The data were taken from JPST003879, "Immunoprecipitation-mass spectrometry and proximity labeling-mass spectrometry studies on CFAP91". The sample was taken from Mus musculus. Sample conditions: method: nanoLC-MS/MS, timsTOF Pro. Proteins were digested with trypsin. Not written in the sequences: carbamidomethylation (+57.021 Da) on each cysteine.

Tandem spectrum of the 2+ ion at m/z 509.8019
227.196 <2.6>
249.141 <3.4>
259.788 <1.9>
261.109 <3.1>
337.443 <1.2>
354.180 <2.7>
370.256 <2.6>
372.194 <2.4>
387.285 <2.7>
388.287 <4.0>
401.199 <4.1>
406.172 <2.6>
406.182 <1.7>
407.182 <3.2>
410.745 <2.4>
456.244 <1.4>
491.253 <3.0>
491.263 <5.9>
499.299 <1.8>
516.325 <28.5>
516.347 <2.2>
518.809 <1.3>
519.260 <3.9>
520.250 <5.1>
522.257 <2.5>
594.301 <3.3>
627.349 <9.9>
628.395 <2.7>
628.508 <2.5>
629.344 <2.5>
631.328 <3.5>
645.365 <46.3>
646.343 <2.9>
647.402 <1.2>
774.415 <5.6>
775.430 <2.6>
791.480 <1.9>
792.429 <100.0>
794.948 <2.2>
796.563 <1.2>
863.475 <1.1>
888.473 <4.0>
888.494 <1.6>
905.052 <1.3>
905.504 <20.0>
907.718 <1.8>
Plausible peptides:
#1 LLFKASDPK - tentative, 55%
#2 LLFEELVR - speculative, 10%
Neutral mass: 1017.589 Da
Interpreted peaks (top candidate): 627.349 -> y6-H2O; 645.365 -> y6; 774.415 -> y7-H2O; 775.430 -> b7; 792.429 -> y7; 888.473 -> y8-NH3; 905.504 -> y8